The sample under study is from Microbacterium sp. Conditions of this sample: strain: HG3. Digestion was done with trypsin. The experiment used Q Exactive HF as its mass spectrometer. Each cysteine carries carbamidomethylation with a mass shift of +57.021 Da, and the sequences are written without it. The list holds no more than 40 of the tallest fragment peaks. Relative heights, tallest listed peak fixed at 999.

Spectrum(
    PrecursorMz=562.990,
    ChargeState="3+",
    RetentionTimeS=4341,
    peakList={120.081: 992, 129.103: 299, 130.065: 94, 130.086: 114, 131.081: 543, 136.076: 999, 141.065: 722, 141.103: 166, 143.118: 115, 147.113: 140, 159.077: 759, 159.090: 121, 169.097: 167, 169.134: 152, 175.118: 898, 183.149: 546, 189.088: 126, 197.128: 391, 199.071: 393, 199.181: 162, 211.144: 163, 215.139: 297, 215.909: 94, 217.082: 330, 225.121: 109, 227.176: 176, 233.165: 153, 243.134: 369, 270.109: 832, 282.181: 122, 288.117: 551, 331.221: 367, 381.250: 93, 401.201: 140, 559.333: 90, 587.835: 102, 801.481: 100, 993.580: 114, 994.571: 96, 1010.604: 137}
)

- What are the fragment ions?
  175.12 [y1 +R], 331.22 [y2 +R], 559.33 [y4 +VE], 1010.60 [y9], 159.08 [b2 +AS], 288.12 [b3 +E], 401.20 [b4 +L], 993.58 [y9-NH3], 141.07 [b2-H2O], 270.11 [b3-H2O], 131.08 [a2], 183.15 [internal-PI-CO], 189.09 [internal-SE-CO], 199.07 [internal-SE-H2O], 199.18 [internal-LI-CO], 211.14 [internal-PI], 215.14 [internal-EL-CO], 217.08 [internal-SE], 225.12 [internal-EL-H2O], 227.18 [internal-LI], 243.13 [internal-EL], 282.18 [internal-PIA], 381.25 [internal-PIAV], 136.08 [imm(Y)]

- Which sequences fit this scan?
  ASELIYPIAVAVERR, secure

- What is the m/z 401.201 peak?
  That peak, m/z 401.201, is b4: the first 4 residues (ASEL), charge 1+.

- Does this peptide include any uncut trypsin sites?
  1 left uncut: after R14.